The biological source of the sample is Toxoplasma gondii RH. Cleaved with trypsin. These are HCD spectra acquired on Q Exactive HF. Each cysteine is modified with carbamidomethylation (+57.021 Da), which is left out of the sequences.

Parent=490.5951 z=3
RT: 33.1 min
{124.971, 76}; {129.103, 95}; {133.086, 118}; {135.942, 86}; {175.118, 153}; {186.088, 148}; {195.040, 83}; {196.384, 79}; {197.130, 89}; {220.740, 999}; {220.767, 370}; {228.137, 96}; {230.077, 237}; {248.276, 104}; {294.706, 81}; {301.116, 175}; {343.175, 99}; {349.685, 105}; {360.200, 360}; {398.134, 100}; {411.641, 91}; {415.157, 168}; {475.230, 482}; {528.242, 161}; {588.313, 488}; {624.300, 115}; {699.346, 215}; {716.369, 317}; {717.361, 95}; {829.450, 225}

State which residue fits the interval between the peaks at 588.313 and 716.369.
The match is glutamine (Q): gap 128.056, residue mass 128.059.

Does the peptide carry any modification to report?
No.

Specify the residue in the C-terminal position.
Arginine, i.e. R.

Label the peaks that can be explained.
175.118 is y1 | 186.088 is int. NA | 230.077 is b2 | 301.116 is b3 | 343.175 is y3-NH3 | 349.685 is y6-H2O^2+ | 360.200 is y3 | 398.134 is b4-NH3 | 415.157 is b4 | 475.230 is y4 | 528.242 is b5 | 588.313 is y5 | 624.300 is b6-NH3 | 699.346 is y6-NH3 | 716.369 is y6 | 829.450 is y7

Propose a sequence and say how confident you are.
DNANILLQIDNAR (confidence 0.99)

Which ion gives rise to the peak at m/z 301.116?
That peak, m/z 301.116, is b3: the first 3 residues (DNA), charge 1+.

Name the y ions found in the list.
y1, y3, y4, y5, y6 and y7.

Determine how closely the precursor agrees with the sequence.
The error is 0.0 ppm relative to the theoretical m/z of 490.5951.